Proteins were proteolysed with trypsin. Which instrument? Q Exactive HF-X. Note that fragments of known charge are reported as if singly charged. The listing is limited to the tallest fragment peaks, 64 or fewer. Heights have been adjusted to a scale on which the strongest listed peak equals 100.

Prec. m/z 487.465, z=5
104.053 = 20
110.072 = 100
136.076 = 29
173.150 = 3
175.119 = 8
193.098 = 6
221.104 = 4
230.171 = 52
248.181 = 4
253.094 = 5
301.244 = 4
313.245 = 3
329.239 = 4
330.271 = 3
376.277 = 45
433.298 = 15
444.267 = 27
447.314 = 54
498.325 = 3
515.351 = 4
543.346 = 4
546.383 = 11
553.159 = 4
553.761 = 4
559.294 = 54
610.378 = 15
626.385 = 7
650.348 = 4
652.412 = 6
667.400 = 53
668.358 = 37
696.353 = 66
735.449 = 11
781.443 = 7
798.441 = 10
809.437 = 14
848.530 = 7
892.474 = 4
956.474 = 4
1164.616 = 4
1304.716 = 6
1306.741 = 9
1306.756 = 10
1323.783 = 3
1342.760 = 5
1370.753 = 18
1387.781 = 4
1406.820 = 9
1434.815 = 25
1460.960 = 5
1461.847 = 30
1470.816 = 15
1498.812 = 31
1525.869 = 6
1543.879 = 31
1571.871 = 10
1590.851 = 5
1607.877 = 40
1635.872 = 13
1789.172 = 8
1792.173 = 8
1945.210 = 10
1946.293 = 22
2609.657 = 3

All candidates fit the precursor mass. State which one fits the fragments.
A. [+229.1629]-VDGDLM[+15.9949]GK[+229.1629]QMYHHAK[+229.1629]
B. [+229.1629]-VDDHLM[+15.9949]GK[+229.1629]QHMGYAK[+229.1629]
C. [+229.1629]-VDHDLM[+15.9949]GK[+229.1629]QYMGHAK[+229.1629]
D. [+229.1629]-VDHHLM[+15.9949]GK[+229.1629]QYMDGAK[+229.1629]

(B)
The b and y ions that match come to 4 for A, 14 for B, 9 for C and 4 for D.

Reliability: very high
Peak labels: 110.072 Imm-H, 696.353 b4, 447.314 y2, 559.294 b3, 667.400 y4, 230.171 whole tag, 376.277 y1, 1607.877 a10, 668.358 a4, 1498.812 b9, 136.076 Imm-Y, 444.267 b2, 1434.815 b9-CH4SO, 104.053 Imm-M, 1370.753 b8, 610.378 y3, 1470.816 a9, 809.437 b5, 1635.872 b10, 1571.871 b10-CH4SO, 1306.756 b8-CH4SO, 798.441 y5, 781.443 a5, 1342.760 a8, 253.094 int DH, 956.474 b6, 543.346 int GK[+229.1629]Q, 892.474 b6-CH4SO, 329.239 b1, 301.244 a1